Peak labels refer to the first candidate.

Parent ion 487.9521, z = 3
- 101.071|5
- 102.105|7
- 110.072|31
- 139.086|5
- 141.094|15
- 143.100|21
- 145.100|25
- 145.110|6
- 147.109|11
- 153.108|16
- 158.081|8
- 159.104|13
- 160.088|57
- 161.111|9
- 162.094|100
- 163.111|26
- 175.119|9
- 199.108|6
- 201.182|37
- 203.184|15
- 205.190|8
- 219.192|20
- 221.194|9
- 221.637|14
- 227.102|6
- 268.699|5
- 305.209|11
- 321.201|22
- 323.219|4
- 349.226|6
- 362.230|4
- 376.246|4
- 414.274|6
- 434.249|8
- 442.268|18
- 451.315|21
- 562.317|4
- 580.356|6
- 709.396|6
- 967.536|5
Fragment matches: y1 +K[+304.2054] (451.32); y2 +E (580.36); y3 +E (709.40); b1 +[+304.2054]-H (442.27); b1(2+) (221.64); a1 (414.27); imm(H) (110.07); tag ion (305.21)
Peptide: [+304.2054]-HLTPEEK[+304.2054] (tentative)
Observed mass: 1460.834 Da

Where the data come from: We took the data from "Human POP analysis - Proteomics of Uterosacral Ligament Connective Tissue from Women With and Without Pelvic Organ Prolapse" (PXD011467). The material is from Homo sapiens. Enzyme used for proteolysis: trypsin. MS/MS acquired on Q Exactive.